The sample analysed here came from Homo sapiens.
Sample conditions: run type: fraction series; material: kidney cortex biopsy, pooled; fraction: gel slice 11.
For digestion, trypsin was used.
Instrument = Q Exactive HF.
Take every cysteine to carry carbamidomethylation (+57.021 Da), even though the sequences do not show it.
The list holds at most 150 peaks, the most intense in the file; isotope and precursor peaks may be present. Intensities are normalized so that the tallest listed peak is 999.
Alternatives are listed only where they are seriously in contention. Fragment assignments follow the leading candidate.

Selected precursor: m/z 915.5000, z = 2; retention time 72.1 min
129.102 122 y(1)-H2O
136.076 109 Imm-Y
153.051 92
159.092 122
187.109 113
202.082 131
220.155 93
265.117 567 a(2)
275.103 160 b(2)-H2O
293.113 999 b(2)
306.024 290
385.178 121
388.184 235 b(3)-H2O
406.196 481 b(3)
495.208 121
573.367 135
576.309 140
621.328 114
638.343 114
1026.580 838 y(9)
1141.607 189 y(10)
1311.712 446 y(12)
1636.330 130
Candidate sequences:
  EYLIGLDPENLALLEK [0.90]
PTMs: none
Calculated monoisotopic mass: 1828.9822 Da
Matched intensity: 71%
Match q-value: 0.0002
Precursor neutral mass: 1828.985 Da